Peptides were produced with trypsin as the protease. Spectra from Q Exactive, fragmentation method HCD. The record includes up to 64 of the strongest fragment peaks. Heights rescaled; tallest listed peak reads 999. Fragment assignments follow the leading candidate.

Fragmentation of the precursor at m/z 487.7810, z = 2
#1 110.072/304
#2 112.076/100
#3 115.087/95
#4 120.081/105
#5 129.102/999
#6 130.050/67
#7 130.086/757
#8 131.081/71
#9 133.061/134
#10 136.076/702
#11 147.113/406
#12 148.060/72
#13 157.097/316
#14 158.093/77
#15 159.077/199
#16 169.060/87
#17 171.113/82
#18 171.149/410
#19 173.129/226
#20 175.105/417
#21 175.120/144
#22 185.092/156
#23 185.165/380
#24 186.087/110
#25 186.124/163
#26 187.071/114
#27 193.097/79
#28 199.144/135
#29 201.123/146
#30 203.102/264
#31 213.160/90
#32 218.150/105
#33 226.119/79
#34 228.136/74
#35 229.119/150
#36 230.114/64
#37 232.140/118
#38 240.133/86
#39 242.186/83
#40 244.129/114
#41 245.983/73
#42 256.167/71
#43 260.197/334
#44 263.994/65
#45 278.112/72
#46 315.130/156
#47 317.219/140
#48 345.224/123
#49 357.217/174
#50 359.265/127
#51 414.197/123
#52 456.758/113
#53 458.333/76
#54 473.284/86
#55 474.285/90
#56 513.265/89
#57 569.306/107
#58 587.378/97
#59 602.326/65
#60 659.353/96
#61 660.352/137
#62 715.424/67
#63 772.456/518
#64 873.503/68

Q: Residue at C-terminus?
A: That is lysine (K).

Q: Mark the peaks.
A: 147.113 y1 +K | 260.197 y2 +L | 359.265 y3 +V | 458.333 y4 +V | 587.378 y5 +E | 772.456 y7 +GQ | 873.503 y8 +T | 203.102 b2 +TT | 129.102 y1-H2O | 130.086 y1-NH3 | 242.186 y2-H2O | 185.092 b2-H2O | 175.105 a2 | 315.130 int(GQE) | 414.197 int(GQEV)

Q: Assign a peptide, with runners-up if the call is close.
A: TTGQEVVLK
Probability: 99%

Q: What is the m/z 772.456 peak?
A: The peak at m/z 772.456 comes from y7, that is, the last 7 residues (GQEVVLK), charge 1+.